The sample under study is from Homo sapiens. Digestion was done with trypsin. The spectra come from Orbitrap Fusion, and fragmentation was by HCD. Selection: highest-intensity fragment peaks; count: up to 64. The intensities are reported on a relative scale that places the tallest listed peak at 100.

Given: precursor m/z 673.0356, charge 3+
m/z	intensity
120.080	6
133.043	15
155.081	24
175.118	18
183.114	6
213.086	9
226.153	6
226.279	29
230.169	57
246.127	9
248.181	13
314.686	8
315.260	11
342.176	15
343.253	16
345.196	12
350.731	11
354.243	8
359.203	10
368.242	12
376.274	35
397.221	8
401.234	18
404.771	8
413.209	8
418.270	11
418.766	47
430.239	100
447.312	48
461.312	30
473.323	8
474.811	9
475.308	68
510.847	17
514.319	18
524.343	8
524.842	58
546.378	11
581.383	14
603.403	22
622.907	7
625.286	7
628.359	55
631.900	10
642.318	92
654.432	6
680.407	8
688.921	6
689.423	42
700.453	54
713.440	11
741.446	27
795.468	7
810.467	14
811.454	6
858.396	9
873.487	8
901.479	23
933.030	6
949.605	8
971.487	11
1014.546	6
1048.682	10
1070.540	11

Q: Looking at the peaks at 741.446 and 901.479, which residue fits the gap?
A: The interval measures 160.033 and matches cysteine (C) with carbamidomethylation, residue mass 160.031.

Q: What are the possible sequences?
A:
#1 [+229.1629]-GNINIC[+57.0215]LMGDPGVAK[+229.1629] | 99%

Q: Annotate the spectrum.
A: 376.274 = y1+ | 447.312 = y2+ | 546.378 = y3+ | 603.403 = y4+ | 700.453 = y5+ | 350.731 = y5++ | 401.234 = b2+ | 514.319 = b3+ | 628.359 = b4+ | 741.446 = b5+ | 901.479 = b6+ | 1014.546 = b7+ | 342.176 = internal NIN | 133.043 = Imm-C(cam) | 230.169 = intact tag

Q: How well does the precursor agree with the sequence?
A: Theory gives m/z 673.0373; the error is then -2.6 ppm.